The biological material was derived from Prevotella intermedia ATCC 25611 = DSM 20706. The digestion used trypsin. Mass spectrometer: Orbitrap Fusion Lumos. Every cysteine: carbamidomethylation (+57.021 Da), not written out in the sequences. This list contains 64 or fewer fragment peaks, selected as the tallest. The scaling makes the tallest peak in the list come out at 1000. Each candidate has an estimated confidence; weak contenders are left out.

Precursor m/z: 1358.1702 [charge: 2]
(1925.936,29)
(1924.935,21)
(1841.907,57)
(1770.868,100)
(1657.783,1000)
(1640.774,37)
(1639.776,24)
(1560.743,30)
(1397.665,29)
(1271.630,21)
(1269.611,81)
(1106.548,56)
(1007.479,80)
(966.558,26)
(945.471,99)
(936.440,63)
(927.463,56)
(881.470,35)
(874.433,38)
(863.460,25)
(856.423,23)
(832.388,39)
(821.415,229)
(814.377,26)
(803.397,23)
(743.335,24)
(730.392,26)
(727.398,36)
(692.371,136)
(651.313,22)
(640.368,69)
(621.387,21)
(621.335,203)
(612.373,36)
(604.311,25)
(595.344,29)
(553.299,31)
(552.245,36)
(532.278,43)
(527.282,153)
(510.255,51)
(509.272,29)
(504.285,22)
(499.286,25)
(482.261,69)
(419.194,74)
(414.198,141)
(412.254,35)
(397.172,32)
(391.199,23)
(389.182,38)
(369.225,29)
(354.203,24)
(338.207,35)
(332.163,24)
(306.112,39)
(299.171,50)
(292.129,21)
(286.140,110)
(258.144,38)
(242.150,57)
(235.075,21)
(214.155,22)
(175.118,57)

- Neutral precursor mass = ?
  Subtract 1.00728 from the m/z and multiply the result by 2: 2714.326 Da.

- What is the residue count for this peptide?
  Its length is 24 residues.

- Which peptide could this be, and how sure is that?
  DGLQLLSM(ox)AIPYQYVADEAPSYVR (confidence 0.99)

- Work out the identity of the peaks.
  175.118 is y1 +R, 621.335 is y5, 692.371 is y6 +A, 821.415 is y7 +E, 936.440 is y8 +D, 1007.479 is y9 +A, 1106.548 is y10 +V, 1269.611 is y11 +Y, 1397.665 is y12 +Q, 1560.743 is y13 +Y, 1657.783 is y14 +P, 1770.868 is y15 +I, 1841.907 is y16 +A, 286.140 is b3 +DGL, 414.198 is b4 +Q, 527.282 is b5 +L, 640.368 is b6 +L, 727.398 is b7 +S, 874.433 is b8 +M(ox), 945.471 is b9 +A, 604.311 is y5-NH3, 803.397 is y7-H2O, 1639.776 is y14-H2O, 1924.935 is y17-CH4SO, 397.172 is b4-NH3, 509.272 is b5-H2O, 510.255 is b5-NH3, 856.423 is b8-H2O, 881.470 is b9-CH4SO, 927.463 is b9-H2O, 258.144 is a3, 499.286 is a5, 612.373 is a6, 214.155 is LQ-CO internal, 235.075 is SM(ox) internal, 242.150 is LQ internal, 292.129 is YQ internal, 299.171 is GLQ internal, 306.112 is SM(ox)A internal, 332.163 is M(ox)AI internal, 389.182 is PYQ internal, 391.199 is QYV internal, 412.254 is GLQL internal, 419.194 is LSM(ox)A internal, 552.245 is PYQY internal, 651.313 is PYQYV internal, 1640.774 is y14-H2O 13C, 1925.936 is y17-CH4SO 13C

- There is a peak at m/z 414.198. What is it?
  At m/z 414.198: b4, corresponding to the first 4 residues (DGLQ), charge 1+.

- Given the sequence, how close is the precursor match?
  Calculated m/z: 1358.1704; error: -0.1 ppm.